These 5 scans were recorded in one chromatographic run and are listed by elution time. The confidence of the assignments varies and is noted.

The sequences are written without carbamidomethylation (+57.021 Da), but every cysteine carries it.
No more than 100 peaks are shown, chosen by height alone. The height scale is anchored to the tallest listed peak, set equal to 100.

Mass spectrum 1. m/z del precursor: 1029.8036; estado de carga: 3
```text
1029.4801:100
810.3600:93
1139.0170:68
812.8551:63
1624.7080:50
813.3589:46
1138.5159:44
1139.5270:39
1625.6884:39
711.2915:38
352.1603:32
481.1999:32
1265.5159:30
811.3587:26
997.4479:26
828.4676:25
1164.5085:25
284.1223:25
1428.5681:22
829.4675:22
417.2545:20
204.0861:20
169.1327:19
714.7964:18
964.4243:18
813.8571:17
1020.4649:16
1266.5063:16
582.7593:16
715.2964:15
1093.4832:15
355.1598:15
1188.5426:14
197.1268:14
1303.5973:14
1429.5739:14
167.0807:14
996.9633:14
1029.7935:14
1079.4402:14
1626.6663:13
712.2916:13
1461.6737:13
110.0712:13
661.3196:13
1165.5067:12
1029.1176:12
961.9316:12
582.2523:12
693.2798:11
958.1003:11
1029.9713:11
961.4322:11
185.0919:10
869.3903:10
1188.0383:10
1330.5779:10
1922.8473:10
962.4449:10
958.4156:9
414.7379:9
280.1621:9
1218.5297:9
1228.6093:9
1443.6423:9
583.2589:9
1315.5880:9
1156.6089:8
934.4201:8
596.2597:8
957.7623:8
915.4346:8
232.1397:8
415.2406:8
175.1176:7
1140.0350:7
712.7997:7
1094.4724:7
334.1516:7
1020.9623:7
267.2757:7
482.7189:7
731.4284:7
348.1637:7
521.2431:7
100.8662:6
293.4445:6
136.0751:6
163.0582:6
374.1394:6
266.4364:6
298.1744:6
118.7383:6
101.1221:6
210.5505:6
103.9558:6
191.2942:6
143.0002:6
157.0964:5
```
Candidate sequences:
1) DVHETEVPADAPSLPVYGEDSTDEDNRK via the M+2 peak [0.99]
Labelled peaks:
110.07,immonium H
136.08,immonium Y
157.10,PS-CO internal
167.08,PS-H2O internal
169.13,VP-CO internal
185.09,PS internal
197.13,VP internal
280.16,PSL-H2O internal
284.12,PAD internal
298.17,PSL internal
334.15,b3-H2O
352.16,b3
355.16,PADA internal
417.25,y3
481.20,b4
482.72,y8^2+
582.25,b5
582.76,b11^2+
583.26,b11^2+ 13C
661.32,y5
693.28,b6-H2O
711.29,b6
712.29,b6 13C
714.80,y12^2+
715.30,y12^2+ 13C
810.36,b7
811.36,b7 13C
812.86,y14^2+
813.36,y14^2+ 13C
813.86,y14^2+ 13C2
869.39,y15^2+
957.76,y26^3+
958.10,y26^3+ 13C
961.43,y17^2+
961.93,y17^2+ 13C
964.42,y8
996.96,y18^2+
1079.44,y9
1093.48,b10
1138.52,y21^2+
1139.02,y21^2+ 13C
1139.53,y21^2+ 13C2
1140.04,y21^2+ 13C3
1164.51,b11
1165.51,b11 13C
1188.04,y22^2+
1188.54,y22^2+ 13C
1265.52,y11
1330.58,b13-H2O
1428.57,y12
1429.57,y12 13C
1443.64,b14-H2O
1461.67,b14
1624.71,y14

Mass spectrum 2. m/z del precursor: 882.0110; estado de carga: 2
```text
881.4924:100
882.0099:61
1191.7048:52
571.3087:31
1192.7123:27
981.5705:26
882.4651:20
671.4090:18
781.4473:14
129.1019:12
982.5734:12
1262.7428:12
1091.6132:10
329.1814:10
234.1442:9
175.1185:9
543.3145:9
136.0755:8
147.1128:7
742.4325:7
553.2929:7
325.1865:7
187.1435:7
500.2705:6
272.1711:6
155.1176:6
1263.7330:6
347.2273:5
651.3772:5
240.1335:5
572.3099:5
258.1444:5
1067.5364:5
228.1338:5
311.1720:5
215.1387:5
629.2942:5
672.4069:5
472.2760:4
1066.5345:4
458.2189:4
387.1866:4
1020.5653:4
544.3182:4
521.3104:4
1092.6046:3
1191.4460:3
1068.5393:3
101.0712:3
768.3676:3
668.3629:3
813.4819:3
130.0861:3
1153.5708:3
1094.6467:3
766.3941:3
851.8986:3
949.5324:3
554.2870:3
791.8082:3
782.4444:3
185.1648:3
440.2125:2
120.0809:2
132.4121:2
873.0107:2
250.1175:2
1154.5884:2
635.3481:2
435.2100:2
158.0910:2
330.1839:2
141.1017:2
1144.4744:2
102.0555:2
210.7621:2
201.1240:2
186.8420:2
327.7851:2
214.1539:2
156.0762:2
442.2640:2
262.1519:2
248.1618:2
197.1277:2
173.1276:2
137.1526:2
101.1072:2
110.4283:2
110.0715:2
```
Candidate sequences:
1) KEELAPLPAAAPVQISK via the M+1 peak [0.99]
Labelled peaks:
101.07,immonium Q
101.11,a1
102.06,immonium E
129.10,y1-H2O
130.09,y1-NH3
147.11,y1
173.13,IS-CO internal
197.13,PV internal
201.12,IS internal
228.13,VQ internal
234.14,y2
240.13,b2-H2O
258.14,b2
311.17,PAAA internal
325.19,PVQ internal
329.18,QIS internal
330.18,QIS internal 13C
347.23,y3
387.19,b3
472.28,a4
500.27,b4
521.31,PLPAAA internal
543.31,a5
544.32,a5 13C
553.29,b5-H2O
554.29,b5-NH3
571.31,b5
572.31,b5 13C
668.36,b6
671.41,y6
672.41,y6 13C
781.45,b7
782.44,b7 13C
813.48,y8
949.53,b9
981.57,y10
982.57,y10 13C
1020.57,b10
1091.61,b11
1094.65,y11
1191.70,y12
1192.71,y12 13C
1262.74,y13

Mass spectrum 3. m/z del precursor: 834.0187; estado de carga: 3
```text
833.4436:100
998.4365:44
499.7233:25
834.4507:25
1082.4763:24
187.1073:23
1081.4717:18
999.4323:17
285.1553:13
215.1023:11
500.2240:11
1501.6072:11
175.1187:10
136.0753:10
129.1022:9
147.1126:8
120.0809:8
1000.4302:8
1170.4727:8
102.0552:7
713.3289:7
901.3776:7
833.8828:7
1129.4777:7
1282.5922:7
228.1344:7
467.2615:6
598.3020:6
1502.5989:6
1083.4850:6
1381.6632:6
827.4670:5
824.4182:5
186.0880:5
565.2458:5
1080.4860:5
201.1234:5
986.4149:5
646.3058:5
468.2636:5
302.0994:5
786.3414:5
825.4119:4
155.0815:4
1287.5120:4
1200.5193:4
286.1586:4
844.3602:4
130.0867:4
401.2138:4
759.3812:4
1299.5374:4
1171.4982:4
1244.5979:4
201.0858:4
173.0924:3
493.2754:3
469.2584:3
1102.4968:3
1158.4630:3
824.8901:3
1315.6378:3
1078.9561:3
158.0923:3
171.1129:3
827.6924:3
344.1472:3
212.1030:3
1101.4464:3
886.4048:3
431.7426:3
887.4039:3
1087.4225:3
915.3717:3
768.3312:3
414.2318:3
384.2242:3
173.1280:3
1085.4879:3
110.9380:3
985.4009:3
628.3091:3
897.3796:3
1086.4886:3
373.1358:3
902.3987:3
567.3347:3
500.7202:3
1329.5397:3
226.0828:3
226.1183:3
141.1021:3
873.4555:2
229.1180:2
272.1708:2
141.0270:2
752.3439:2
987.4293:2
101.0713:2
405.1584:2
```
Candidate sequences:
1) DVEAGREENEAEGDPGMDEFFR via the M+1 peak [0.99]
Labelled peaks:
102.06,immonium E
120.08,immonium F
158.09,y1-NH3
175.12,y1
187.11,a2
215.10,b2
302.10,EGD internal
344.15,b3
373.14,EEN internal
469.26,y3
499.72,y8^2+
500.22,y8^2+ 13C
565.25,b10^2+
598.30,y4
628.31,b6
713.33,y5
827.69,precursor-H2O^3+
844.36,y6
886.40,b8
887.40,b8 13C
901.38,y7
998.44,y8
999.43,y8 13C
1000.43,y8 13C2
1129.48,b10
1170.47,y10
1200.52,b11
1299.54,y11
1329.54,b12
1501.61,b14
1502.60,b14 13C

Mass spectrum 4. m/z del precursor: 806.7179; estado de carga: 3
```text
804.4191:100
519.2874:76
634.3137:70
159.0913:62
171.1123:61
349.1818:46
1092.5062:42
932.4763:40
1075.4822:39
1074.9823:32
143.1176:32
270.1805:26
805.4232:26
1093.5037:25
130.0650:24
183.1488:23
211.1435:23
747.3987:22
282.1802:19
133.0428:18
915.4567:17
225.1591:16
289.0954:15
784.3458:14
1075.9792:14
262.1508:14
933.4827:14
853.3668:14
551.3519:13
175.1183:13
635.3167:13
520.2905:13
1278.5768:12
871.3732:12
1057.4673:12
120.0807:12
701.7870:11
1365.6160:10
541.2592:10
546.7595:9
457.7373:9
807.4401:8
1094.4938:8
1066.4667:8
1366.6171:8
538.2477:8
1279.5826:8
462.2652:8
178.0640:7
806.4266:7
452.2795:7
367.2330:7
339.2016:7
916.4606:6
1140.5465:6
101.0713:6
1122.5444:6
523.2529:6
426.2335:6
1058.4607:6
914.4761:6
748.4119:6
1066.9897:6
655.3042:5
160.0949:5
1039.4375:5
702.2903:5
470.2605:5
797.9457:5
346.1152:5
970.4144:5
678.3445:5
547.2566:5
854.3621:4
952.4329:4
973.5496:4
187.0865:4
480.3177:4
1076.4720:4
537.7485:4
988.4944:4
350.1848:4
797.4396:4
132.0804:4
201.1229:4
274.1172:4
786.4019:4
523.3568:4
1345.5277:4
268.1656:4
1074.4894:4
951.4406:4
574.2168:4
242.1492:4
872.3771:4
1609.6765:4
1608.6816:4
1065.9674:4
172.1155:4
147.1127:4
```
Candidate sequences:
1) GLVPLAGSN[Deamidated]NESWCQGLDGLSSR [0.60]
2) GLVPLAGSNN[Deamidated]ESWCQGLDGLSSR [0.35]
Labelled peaks (top candidate):
101.07,immonium Q
133.04,immonium C(cam)
143.12,a2
159.09,immonium W
160.09,immonium W 13C
171.11,b2
172.12,b2 13C
175.12,y1
183.15,PL-CO internal
201.12,LS internal
211.14,PL internal
242.15,LAG internal
262.15,y2
270.18,b3
274.12,SW internal
282.18,PLA internal
289.10,CQ internal
339.20,PLAG internal
346.12,CQG internal
349.18,y3
350.18,y3 13C
367.23,b4
426.23,PLAGS internal
457.74,y9-H2O^2+
462.27,y4
480.32,b5
519.29,y5
520.29,y5 13C
523.36,a6
537.75,y10-H2O^2+
538.25,y10-NH3^2+
541.26,PLAGSN[Deamidated] internal
546.76,y10^2+
547.26,y10^2+ 13C
551.35,b6
634.31,y6
635.32,y6 13C
747.40,y7
786.40,y8-H2O
804.42,y8
805.42,y8 13C
806.43,y8 13C2
853.37,y15-H2O^2+
915.46,y9-NH3
916.46,y9-NH3 13C
932.48,y9
933.48,y9 13C
1065.97,y20-H2O^2+
1066.47,y20-NH3^2+
1074.49,y10-H2O
1074.98,y20^2+
1075.48,y20^2+ 13C
1075.98,y20^2+ 13C2
1076.47,y20^2+ 13C3
1092.51,y10
1093.50,y10 13C
1122.54,b12-H2O
1140.55,b12
1278.58,y11
1279.58,y11 13C
1365.62,y12
1366.62,y12 13C

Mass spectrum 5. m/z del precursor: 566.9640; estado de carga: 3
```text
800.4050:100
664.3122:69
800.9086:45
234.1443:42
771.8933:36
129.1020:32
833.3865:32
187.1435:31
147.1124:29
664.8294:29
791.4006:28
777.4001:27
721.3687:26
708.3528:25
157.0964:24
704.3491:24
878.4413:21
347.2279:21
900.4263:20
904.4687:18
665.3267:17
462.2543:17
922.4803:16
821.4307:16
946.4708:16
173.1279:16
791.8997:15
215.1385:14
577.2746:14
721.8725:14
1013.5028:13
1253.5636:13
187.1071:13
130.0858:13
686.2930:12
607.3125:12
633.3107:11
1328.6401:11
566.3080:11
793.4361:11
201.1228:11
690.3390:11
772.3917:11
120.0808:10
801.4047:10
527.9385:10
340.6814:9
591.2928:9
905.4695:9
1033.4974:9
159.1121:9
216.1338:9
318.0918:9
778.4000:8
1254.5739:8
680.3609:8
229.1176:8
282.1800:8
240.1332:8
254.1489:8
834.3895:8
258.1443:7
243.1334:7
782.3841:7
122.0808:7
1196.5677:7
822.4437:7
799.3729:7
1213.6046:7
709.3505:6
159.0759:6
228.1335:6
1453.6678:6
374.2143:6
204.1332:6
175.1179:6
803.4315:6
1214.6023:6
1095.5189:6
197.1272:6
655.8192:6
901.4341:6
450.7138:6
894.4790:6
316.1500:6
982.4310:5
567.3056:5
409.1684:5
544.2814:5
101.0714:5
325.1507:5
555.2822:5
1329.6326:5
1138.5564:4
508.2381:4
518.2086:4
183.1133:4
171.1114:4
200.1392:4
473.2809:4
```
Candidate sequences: no confident match

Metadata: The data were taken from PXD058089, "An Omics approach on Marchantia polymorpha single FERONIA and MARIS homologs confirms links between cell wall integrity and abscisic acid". Species sampled: Marchantia polymorpha. Sample details: run type: fraction series; material: thallus with rhizoids; pooled conditions: Tak-1, Tak-2, Mpfer-1, Mpmri-1; extract: strong cation exchange fractionation; fraction: SCX fraction 5. Cleavage enzyme: trypsin. Fragmentation: HCD; instrument: Q Exactive Plus.